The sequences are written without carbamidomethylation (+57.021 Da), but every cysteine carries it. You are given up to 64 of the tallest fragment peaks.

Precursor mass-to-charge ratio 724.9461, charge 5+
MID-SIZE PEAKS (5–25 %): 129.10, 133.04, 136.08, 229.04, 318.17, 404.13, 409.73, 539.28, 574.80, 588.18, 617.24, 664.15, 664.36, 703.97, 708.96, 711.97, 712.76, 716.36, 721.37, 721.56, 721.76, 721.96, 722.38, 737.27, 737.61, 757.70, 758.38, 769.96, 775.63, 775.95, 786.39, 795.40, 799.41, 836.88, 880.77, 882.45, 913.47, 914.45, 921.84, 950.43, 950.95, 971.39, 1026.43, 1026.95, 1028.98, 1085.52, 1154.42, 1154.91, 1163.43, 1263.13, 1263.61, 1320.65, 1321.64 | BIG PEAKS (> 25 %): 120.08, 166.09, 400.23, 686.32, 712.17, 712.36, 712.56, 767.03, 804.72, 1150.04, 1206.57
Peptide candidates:
1. KRDPHLACVAYERGQCDLELINVCNENSLF, probability 0.90
Mods: only the fixed ones
Calculated monoisotopic mass: 3619.6970 Da
Error: -0.8 ppm
Intensity explained: 46%
Backbone bonds with an ion: 10 of 29
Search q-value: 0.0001
Neutral mass: 3619.694 Da
Stretches of unproven order: K1-D3, P4-A7, C8-V9, Y11-D17, N22-L29
Fragment ions: imm F = 120.08, imm C(cam) = 133.04, imm Y = 136.08, y(1) = 166.09, b(3) = 400.23, int(QCD) = 404.13, b(7)++ = 409.73, b(9)++ = 539.28, b(10)++ = 574.80, b(17)+++ = 686.32, b(19)+++ = 767.03, b(20)+++ = 804.72, b(15)-H2O++ = 882.45, b(17)++ = 1028.98, b(18)++ = 1085.52, b(19)++ = 1150.04, b(20)++ = 1206.57, b(21)++ = 1263.13

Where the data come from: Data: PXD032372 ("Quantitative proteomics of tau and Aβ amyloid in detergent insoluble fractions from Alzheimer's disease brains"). Sample origin: Homo sapiens. Sample details: material: frontal cortex; clinical group: Alzheimer's disease. Digested with Lys-N. Instrument and fragmentation method: Orbitrap Eclipse, HCD.